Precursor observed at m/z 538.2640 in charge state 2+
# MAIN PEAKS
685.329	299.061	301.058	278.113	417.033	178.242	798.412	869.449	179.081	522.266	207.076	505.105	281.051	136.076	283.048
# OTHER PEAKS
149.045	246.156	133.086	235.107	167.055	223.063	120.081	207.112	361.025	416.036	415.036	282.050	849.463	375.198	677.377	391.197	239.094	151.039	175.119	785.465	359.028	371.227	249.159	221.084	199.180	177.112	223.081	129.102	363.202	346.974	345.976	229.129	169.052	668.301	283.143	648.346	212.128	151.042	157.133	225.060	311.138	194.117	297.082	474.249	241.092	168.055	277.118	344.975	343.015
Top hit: (carb)-YAIYFEAR, fairly confident, 85%
Mods: carbamylation on the N-terminus
Calculated monoisotopic mass: 1074.5134 Da
Mass error: +0.0 ppm
Matched intensity: 45%
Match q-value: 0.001
Protein's organism: Homo sapiens
Precursor neutral mass: 1074.513 Da
Peak annotations: 175.119 y1; 246.156 y2; 375.198 y3; 522.266 y4; 685.329 y5; 798.412 y6; 869.449 y7; 207.076 b1; 278.113 b2; 391.197 b3; 229.129 y2-NH3; 668.301 y5-NH3; 179.081 a1; 363.202 a3; 277.118 int FE; 283.143 int YF-CO; 311.138 int YF; 120.081 imm(F); 136.076 imm(Y)

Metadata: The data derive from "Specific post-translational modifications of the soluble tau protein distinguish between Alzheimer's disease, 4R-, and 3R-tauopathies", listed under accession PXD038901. This sample is of Homo sapiens origin. Experimental condition: material: post mortem brain cortex. Digestion enzyme: trypsin. Acquisition: HCD on Orbitrap Fusion Lumos.